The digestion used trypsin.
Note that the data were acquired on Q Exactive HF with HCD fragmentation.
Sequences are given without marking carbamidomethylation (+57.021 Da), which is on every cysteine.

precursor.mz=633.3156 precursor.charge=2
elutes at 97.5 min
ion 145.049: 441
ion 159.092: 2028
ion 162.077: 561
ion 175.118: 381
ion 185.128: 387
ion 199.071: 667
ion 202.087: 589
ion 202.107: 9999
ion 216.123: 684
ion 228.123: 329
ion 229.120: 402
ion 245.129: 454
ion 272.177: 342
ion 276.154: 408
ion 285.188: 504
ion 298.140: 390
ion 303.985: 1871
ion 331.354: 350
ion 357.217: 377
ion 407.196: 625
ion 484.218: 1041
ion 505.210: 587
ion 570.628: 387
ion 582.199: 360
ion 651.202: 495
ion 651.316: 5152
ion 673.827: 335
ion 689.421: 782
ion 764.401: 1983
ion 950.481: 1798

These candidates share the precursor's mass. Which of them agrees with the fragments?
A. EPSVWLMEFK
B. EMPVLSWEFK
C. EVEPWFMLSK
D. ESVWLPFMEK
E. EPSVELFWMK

Pick D, ESVWLPFMEK. Matched b and y fragment ions: 0 for A, 0 for B, 1 for C, 5 for D and 0 for E.

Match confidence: confident, 99%
Peak identities:
- 159.09: Imm-W
- 199.07: b2-H2O
- 245.13: internal PF
- 276.15: y2
- 298.14: b3-H2O
- 407.20: y3
- 484.22: b4-H2O
- 505.21: internal PFME
- 651.32: y5
- 764.40: y6
- 950.48: y7